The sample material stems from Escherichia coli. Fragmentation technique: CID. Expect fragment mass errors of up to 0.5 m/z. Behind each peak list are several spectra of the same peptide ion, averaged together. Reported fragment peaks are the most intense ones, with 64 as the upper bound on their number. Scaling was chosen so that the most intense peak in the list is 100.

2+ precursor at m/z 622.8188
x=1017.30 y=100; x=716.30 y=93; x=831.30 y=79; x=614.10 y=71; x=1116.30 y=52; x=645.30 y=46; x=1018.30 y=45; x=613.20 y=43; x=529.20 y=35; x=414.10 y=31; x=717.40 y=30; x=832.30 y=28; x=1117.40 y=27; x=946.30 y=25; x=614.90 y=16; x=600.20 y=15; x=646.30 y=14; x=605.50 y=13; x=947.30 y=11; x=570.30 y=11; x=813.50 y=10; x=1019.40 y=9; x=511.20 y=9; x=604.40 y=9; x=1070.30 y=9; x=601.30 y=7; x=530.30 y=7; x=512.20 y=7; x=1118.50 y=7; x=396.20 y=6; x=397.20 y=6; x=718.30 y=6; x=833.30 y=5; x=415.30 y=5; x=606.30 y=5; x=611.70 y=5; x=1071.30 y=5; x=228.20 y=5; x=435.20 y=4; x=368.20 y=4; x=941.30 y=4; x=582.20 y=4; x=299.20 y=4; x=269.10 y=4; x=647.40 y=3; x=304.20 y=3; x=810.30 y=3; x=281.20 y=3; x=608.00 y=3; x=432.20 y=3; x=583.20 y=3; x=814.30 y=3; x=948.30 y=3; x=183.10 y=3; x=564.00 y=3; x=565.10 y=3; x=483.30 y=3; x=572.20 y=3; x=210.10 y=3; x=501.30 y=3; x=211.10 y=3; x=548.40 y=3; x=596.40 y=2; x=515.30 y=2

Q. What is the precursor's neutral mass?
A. 1243.623 Da, from (m/z − 1.00728) × 2.

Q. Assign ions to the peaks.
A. 1017.30 = y9; 716.30 = y6; 831.30 = y7; 614.10 = precursor-H2O++; 1116.30 = y10; 645.30 = y5; 1018.30 = y9 iso1; 529.20 = b5; 414.10 = b4; 717.40 = y6 iso1; 832.30 = y7 iso1; 1117.40 = y10 iso1; 946.30 = y8; 600.20 = b6; 646.30 = y5 iso1; 947.30 = y8 iso1; 511.20 = b5-H2O; 1070.30 = b10; 601.30 = b6 iso1; 530.30 = b5 iso1; 396.20 = b4-H2O; 415.30 = b4 iso1; 1071.30 = b10 iso1; 228.20 = b2; 435.20 = y3; 941.30 = b9; 582.20 = b6-H2O; 299.20 = b3; 304.20 = y2; 810.30 = b8; 281.20 = b3-H2O; 572.20 = a6; 210.10 = b2-H2O

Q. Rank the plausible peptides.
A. KVADDAPLMER (0.99)

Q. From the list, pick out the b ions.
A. b2, b3, b4, b5, b6, b8, b9 and b10.

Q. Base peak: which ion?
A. It is y9 at m/z 1017.30: the last 9 residues (ADDAPLMER), charge 1+.

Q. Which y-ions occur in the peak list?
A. y2, y3, y5, y6, y7, y8, y9 and y10.

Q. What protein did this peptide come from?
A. Fe/S biogenesis protein NfuA (nfuA, P63020), residues 100 to 110.